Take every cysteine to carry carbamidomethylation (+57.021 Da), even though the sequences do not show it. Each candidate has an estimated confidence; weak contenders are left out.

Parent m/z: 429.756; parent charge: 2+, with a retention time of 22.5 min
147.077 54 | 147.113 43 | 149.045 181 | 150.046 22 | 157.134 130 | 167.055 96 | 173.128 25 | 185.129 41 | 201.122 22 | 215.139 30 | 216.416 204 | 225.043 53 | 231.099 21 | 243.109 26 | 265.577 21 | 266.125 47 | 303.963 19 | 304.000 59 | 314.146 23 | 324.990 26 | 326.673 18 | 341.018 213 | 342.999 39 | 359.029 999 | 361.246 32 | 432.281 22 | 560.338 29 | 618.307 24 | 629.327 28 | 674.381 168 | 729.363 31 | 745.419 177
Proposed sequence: LANQATLK (0.99)
Chemical formula: C37H67N11O12; Monoisotopic mass: 857.4971 Da; Share of listed intensity explained: 23%; Backbone bonds with an ion: 6 of 7; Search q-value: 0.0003; Source protein: ADP-ribosylation factor GTPase-activating protein 1 isoform X1 (arfgap1, A0AC58GP77); Location: 237-244; Organism: Danio rerio; Neutral mass: 857.497 Da
Fragment matches: y1 (147.113) | a2 (157.134) | b2 (185.129) | internal ANQ (314.146) | y3 (361.246) | y4 (432.281) | y5 (560.338) | y6 (674.381) | y7 (745.419)

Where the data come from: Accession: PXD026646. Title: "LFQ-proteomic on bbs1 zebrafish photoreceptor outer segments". The sample was taken from Danio rerio. Study of the role of Bbs1/BBSome in zebrafish photoreceptor outer segment protein composition. Outer segments were mechanically isolated and sucrose-gradient enriched from adult (5 month) zygotic bbs1 mutants and wild-type sibling controls (4 pooled samples each) and analysed by label-free quantitative proteomics. Sample conditions: material: photoreceptor outer segments (retina); genotype: bbs1 knockout; time: adult, 5 months; extract: sucrose gradient enriched outer segments. Proteolysis: trypsin. Instrument = Q Exactive HF; fragmentation = HCD.